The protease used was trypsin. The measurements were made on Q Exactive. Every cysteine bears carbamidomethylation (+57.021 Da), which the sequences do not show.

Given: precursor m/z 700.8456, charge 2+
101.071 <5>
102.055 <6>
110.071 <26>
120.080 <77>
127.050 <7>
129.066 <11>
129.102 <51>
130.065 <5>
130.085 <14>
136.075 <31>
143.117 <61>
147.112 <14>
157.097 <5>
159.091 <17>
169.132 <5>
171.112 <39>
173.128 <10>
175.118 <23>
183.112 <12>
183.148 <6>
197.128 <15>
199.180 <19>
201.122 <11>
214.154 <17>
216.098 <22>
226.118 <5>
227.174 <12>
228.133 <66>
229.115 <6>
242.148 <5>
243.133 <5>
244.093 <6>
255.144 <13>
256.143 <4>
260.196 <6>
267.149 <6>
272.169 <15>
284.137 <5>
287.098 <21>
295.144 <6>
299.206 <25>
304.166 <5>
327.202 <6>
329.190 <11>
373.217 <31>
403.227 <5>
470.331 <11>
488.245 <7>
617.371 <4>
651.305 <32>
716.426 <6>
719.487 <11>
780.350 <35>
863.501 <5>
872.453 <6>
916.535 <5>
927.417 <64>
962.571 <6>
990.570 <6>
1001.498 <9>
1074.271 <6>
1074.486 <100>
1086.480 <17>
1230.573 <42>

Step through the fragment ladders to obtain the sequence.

Precursor neutral mass is 1399.677 Da (m/z 700.8456, charge state 2+).

Take water plus a proton (19.018) as the start and read the y series from the C-terminus:
y1 175.118: +156.100 = R
y2 272.169: +97.051 = P
y3 373.217: +101.048 = T
y4 488.245: +115.028 = D
y5 651.305: +163.060 = Y
y6 780.350: +129.045 = E
y7 927.417: +147.067 = F
y8 1074.486: +147.069 = F
y? 1230.573: +156.087 = tentatively R, or G + V, order unknown
Last y ion to whole peptide (MH+): 170.11 = tentatively A + V, or G + L/I, order unknown

b ions in order from the N-terminus, measured from a proton (1.007):
b2 171.112: +170.105 = tentatively A + V, or G + L/I, order unknown
b3 228.133: +57.021 = G
b4 327.202: +99.069 = V

Together the steps give [gap 170.105]GVFFEYDTPR, with each open stretch written as its mass.

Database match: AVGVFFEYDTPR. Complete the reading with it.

The gap of 170.105 is AV, calculated 170.106.
Calculated mass 1399.677 Da; observed 1399.677 Da.

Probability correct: 0.99
Annotated peaks: imm(E) = 102.055 | imm(F) = 120.080 | VG-CO internal = 129.102 | imm(Y) = 136.075 | a2 = 143.117 | VG internal = 157.097 | b2 = 171.112 | y1 = 175.118 | b3 = 228.133 | y2-NH3 = 255.144 | FF-CO internal = 267.149 | y2 = 272.169 | FF internal = 295.144 | a4 = 299.206 | GVF internal = 304.166 | b4 = 327.202 | y3 = 373.217 | y4 = 488.245 | y5 = 651.305 | y6 = 780.350 | y7 = 927.417 | y8 = 1074.486 | y10 = 1230.573